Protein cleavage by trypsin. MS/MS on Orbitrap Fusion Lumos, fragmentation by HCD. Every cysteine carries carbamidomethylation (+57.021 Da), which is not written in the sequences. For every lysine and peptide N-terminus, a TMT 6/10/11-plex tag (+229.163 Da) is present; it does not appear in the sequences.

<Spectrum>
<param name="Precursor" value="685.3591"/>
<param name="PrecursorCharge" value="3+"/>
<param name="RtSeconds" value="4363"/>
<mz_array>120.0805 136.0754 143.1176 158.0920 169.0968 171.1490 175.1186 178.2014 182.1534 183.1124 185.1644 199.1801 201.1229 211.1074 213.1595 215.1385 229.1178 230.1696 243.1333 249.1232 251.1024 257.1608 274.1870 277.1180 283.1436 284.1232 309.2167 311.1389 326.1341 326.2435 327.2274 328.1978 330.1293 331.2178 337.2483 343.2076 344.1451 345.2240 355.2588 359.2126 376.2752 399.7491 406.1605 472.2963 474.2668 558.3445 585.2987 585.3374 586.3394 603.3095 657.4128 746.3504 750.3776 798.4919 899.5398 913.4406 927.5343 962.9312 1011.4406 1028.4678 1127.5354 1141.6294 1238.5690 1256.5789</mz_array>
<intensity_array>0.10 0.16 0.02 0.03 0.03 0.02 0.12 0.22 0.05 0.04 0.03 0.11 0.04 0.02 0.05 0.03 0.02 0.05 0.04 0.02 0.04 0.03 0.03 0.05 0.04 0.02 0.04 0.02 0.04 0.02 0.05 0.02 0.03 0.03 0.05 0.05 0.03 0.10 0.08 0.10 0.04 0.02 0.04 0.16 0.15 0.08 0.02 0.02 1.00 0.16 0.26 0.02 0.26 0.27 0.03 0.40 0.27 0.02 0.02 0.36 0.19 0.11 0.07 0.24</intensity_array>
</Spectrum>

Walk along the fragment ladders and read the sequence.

Precursor m/z = 685.3591, charge = 3+, neutral mass = 2053.055 Da.

The y ladder begins at 19.018 (water plus a proton) and is read from the C-terminus:
y1 175.1186: +156.1008 = R
y2 274.1870: +99.0684 = V
y3 345.2240: +71.0370 = A
y4 474.2668: +129.0428 = E
y5 603.3095: +129.0427 = E
y6 750.3776: +147.0681 = F
y7 913.4406: +163.0630 = Y
y8 1028.4678: +115.0272 = D
y9 1127.5354: +99.0676 = V
y10 1256.5789: +129.0435 = E
Whole peptide (MH+) minus the last y ion: 797.48 = a gap (residues unknown)

Starting from a proton (1.007), the b series reads from the N-terminus:
b1 359.2126: +358.2053 = E with the terminal +229.16
b2 472.2963: +113.0837 = L/I
b3 586.3394: +114.0431 = N
b5 798.4919: +212.1525 = a gap that fits L/I + V (order open)
b6 927.5343: +129.0424 = E
b8 1141.6294: +214.0951 = a gap that fits D + V (order open)

Result: ELN[gap 212.1525]EVDYFEEAVR, incomplete where a mass is shown. L stands for leucine or isoleucine, which have the same mass.

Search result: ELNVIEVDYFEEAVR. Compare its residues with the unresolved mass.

Gap 212.1525 -> VI (212.152)
The whole peptide comes to 2053.057 Da, against 2053.055 measured.

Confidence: 99%
Ion assignments:
* 586.3394 = b3
* 913.4406 = y7
* 1028.4678 = y8
* 927.5343 = b6
* 798.4919 = b5
* 750.3776 = y6
* 1256.5789 = y10
* 1127.5354 = y9
* 603.3095 = y5
* 136.0754 = immonium Y
* 472.2963 = b2
* 474.2668 = y4
* 175.1186 = y1
* 1141.6294 = b8
* 359.2126 = b1
* 345.2240 = y3
* 120.0805 = immonium F
* 558.3445 = a3
* 1238.5690 = y10-H2O
* 230.1696 = tag ion
* 213.1595 = int. VI
* 277.1180 = int. FE
* 243.1333 = int. IE
* 326.1341 = int. EVD-H2O
* 201.1229 = int. EV-CO
* 406.1605 = int. FEE
* 283.1436 = int. YF-CO
* 185.1644 = int. VI-CO
* 257.1608 = y2-NH3
* 899.5398 = a6
* 330.1293 = int. EEA
* 158.0920 = y1-NH3
* 331.2178 = a1
* 274.1870 = y2
* 215.1385 = int. IE-CO
* 344.1451 = int. EVD
* 328.1978 = y3-NH3
* 1011.4406 = y8-NH3
* 211.1074 = int. EV-H2O
* 229.1178 = int. EV
* 249.1232 = int. FE-CO
* 311.1389 = int. YF
* 585.2987 = y5-H2O